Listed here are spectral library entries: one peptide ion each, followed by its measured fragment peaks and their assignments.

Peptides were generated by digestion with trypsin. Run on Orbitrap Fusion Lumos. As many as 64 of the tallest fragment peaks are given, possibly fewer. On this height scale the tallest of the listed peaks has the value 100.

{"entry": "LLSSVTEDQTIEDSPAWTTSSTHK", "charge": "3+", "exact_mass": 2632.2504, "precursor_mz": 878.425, "peak_list": {"159.092": [13, "imm. W"], "169.097": [7, "int PA"], "199.181": [63, "a2"], "201.124": [9, "int LS"], "227.176": [31, "b2"], "231.098": [11, "int TE"], "244.093": [8, "int DQ"], "256.130": [16, "int SPA"], "266.161": [9, "y2-H2O"], "270.145": 8, "284.172": [18, "y2"], "326.147": [12, "int STH"], "327.132": [12, "int DQT-H2O"], "344.159": 8, "345.142": [7, "int DQT"], "346.126": [13, "int TED"], "357.178": 7, "369.218": 9, "383.230": [8, "b4-H2O"], "385.220": [9, "y3"], "439.231": 8, "456.174": 9, "472.251": [12, "y4"], "474.185": [10, "int TEDQ"], "486.225": 8, "519.290": 9, "557.225": 11, "559.284": [27, "y5"], "569.260": 8, "575.234": 9, "587.274": 8, "633.285": 7, "642.314": 10, "660.333": [37, "y6"], "670.306": 8, "725.332": 7, "743.356": 14, "761.380": [70, "y7"], "830.355": 9, "925.470": 25, "929.450": [11, "y8-H2O"], "947.461": [59, "y8"], "969.435": 12, "987.455": 7, "996.511": 9, "1018.498": [25, "y9"], "1038.505": 8, "1056.513": 16, "1074.515": 7, "1082.497": 14, "1097.538": [15, "y10-H2O"], "1115.551": [100, "y10"], "1184.575": [10, "y11-H2O"], "1195.579": 10, "1202.583": [56, "y11"], "1299.619": 10, "1300.603": 9, "1317.612": [43, "y12"], "1428.653": [24, "y13-H2O"], "1446.655": [70, "y13"], "1541.733": [7, "y14-H2O"], "1559.743": [16, "y14"], "1560.736": [18, "y14 isotope"], "1660.790": [10, "y15"]}}
Estimated probability: 99%